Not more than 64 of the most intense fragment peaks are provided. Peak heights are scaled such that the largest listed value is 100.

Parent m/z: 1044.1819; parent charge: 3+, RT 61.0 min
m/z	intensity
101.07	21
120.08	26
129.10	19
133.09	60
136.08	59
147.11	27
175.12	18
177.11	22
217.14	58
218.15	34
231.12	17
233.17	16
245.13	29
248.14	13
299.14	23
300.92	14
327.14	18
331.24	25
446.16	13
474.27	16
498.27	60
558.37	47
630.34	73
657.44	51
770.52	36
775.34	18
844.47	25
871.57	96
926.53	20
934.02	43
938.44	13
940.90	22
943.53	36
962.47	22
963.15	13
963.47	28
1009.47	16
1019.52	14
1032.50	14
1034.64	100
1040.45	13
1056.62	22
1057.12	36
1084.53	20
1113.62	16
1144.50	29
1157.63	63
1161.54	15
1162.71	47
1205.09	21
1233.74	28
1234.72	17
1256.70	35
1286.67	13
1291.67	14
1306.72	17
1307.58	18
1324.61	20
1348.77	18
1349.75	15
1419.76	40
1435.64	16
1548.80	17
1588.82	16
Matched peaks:
- 147.11: y(1) +K
- 218.15: y(2) +A
- 331.24: y(3) +L
- 558.37: y(5) +NL
- 657.44: y(6) +V
- 770.52: y(7) +I
- 871.57: y(8) +T
- 1034.64: y(9) +Y
- 1162.71: y(10) +Q
- 1233.74: y(11) +A
- 1348.77: y(12) +D
- 1032.50: b(8)
- 1161.54: b(9) +E
- 1324.61: b(10) +Y
- 129.10: y(1)-18
- 1144.50: b(9)-17
- 1307.58: b(10)-17
- 1435.64: b(11)-17
- 775.34: b(12)-18^2+
- 940.90: b(15)-17^2+
- 1040.45: b(17)-17^2+
- 101.07: a(1)
- 248.14: a(2)
- 446.16: int(DTND)
- 120.08: immonium F
- 136.08: immonium Y
Candidate: QFEYLHVDEYQDTNDAQYTIVNLLAK
Chance of being right: 90%
Explained intensity: 45%; Bonds covered: 14 of 25; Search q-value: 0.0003

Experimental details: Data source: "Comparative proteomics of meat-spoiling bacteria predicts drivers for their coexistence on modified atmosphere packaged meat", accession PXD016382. The sample: material: bacterial cells; medium: meat simulation medium; time: exponential growth phase. The digestion used trypsin. Note that the data were acquired on Q Exactive HF-X with HCD fragmentation.